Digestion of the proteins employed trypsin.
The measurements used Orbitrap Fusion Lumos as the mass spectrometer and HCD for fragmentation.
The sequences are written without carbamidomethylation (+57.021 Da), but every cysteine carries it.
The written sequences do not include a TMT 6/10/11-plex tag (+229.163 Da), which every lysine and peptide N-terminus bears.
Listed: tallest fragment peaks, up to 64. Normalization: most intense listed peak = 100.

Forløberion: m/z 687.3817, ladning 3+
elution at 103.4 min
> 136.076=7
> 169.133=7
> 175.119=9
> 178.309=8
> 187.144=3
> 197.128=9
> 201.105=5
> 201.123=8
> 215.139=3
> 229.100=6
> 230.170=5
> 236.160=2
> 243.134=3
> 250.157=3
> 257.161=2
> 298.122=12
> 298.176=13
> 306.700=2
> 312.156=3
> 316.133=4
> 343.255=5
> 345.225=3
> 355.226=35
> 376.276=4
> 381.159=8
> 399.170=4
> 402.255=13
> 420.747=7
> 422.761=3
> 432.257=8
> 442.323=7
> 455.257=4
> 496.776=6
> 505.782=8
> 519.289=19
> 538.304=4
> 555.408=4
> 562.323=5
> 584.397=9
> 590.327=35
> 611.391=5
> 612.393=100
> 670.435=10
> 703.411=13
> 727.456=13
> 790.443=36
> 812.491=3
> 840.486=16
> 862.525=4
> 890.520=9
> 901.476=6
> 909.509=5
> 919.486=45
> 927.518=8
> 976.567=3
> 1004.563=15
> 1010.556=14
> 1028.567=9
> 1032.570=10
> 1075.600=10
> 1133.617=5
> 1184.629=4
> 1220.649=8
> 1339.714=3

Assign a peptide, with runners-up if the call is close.
* ATPLPMSTLESLASSAVR, probability 0.99

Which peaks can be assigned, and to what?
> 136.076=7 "n/a"
> 169.133=7 "n/a"
> 175.119=9 "y1"
> 178.309=8 "n/a"
> 187.144=3 "int(TL-CO)"
> 197.128=9 "int(TL-H2O)"
> 201.105=5 "int(PM-CO)"
> 201.123=8 "int(SL)"
> 215.139=3 "int(TL)"
> 229.100=6 "int(PM)"
> 230.170=5 "cleaved tag"
> 236.160=2 "n/a"
> 243.134=3 "int(LE)"
> 250.157=3 "n/a"
> 257.161=2 "y2-NH3"
> 298.122=12 "int(PMS-H2O)"
> 298.176=13 "n/a"
> 306.700=2 "n/a"
> 312.156=3 "n/a"
> 316.133=4 "int(PMS)"
> 343.255=5 "n/a"
> 345.225=3 "y3"
> 355.226=35 "n/a"
> 376.276=4 "n/a"
> 381.159=8 "n/a"
> 399.170=4 "n/a"
> 402.255=13 "b2"
> 420.747=7 "n/a"
> 422.761=3 "n/a"
> 432.257=8 "y4"
> 442.323=7 "n/a"
> 455.257=4 "n/a"
> 496.776=6 "n/a"
> 505.782=8 "n/a"
> 519.289=19 "y5"
> 538.304=4 "n/a"
> 555.408=4 "n/a"
> 562.323=5 "n/a"
> 584.397=9 "a4"
> 590.327=35 "y6"
> 611.391=5 "n/a"
> 612.393=100 "b4"
> 670.435=10 "n/a"
> 703.411=13 "y7"
> 727.456=13 "n/a"
> 790.443=36 "y8"
> 812.491=3 "a6"
> 840.486=16 "b6"
> 862.525=4 "n/a"
> 890.520=9 "n/a"
> 901.476=6 "y9-H2O"
> 909.509=5 "b7-H2O"
> 919.486=45 "y9"
> 927.518=8 "b7"
> 976.567=3 "n/a"
> 1004.563=15 "n/a"
> 1010.556=14 "b8-H2O"
> 1028.567=9 "b8"
> 1032.570=10 "y10"
> 1075.600=10 "n/a"
> 1133.617=5 "y11"
> 1184.629=4 "n/a"
> 1220.649=8 "y12"
> 1339.714=3 "b11-H2O"

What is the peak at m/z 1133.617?
m/z 1133.617 represents y11, namely the last 11 residues (TLESLASSAVR), charge 1+.

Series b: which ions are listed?
b2, b4, b6, b7 and b8.

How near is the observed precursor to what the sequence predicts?
+2.2 ppm, based on a calculated m/z of 687.3802.

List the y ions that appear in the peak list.
y1, y3, y4, y5, y6, y7, y8, y9, y10, y11 and y12.